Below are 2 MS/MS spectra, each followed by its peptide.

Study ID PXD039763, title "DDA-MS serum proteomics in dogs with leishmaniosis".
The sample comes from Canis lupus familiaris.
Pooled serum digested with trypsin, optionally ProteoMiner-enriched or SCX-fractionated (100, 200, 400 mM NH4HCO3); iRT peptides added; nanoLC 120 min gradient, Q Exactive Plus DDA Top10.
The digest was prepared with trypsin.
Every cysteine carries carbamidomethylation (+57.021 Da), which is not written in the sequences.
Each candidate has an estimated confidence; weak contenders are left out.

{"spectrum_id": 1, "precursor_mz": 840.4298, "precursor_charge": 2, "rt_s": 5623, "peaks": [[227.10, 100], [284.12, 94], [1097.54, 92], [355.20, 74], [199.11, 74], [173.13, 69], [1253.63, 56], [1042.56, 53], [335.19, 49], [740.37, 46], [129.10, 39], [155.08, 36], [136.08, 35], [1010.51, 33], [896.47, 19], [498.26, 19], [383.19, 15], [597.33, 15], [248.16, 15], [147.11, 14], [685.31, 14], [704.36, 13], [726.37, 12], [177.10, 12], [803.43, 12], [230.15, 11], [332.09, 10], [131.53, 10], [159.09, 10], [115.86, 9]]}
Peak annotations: y1-H2O = 129.10, immonium Y = 136.08, y1 = 147.11, a2 = 173.13, internal PE-CO = 199.11, internal PE = 227.10, y2-H2O = 230.15, y2 = 248.16, internal PEG = 284.12, y3 = 335.19, internal PEGV = 383.19, y4 = 498.26, y5 = 597.33, y6 = 726.37, y14++ = 740.37, y8 = 896.47, y9 = 1010.51, y10 = 1097.54, y12 = 1253.63
Candidate peptides: {"SLPEGVSNGIEVYSTK": 0.99}
Elemental formula: C73H118N18O27
Theoretical neutral mass: 1678.8414 Da
Mass error: +2.2 ppm
Bonds covered: 11 of 15

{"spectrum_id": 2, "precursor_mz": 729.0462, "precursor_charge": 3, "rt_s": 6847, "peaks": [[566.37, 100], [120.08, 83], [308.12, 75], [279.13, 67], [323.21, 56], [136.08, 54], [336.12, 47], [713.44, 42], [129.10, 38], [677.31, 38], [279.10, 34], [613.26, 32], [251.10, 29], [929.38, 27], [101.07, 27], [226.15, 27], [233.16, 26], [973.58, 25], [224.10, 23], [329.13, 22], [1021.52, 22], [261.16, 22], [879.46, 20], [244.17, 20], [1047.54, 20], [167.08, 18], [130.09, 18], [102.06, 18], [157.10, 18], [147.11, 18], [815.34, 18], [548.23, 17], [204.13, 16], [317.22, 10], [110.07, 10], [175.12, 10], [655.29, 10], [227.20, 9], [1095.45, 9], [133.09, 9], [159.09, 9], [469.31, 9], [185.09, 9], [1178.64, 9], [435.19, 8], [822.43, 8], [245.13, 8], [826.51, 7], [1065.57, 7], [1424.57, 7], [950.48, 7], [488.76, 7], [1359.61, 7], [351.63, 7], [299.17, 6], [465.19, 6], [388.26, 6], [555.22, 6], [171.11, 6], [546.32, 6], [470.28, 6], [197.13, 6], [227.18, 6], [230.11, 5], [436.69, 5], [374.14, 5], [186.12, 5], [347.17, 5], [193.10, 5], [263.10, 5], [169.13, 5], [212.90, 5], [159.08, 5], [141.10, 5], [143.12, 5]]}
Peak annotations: immonium E = 102.06, immonium F = 120.08, y1-H2O = 129.10, y1-NH3 = 130.09, y1 = 147.11, y2-H2O = 226.15, y2 = 244.17, internal PPK = 323.21, b3 = 329.13, internal PEM[+15.9949] = 374.14, y4 = 469.31, internal FPPK = 470.28, b5 = 555.22, y5 = 566.37, y6 = 713.44, b7 = 815.34, y7 = 826.51, b9 = 929.38, y8 = 973.58, b11-H2O = 1095.45, b13 = 1359.61
Candidate peptides: {"CPAPEM[+15.9949]LGGPSVFIFPPKPK": 0.99}
Elemental formula: C102H157N23O26S2
Theoretical neutral mass: 2184.1112 Da
Mass error: +2.6 ppm
Bonds covered: 11 of 19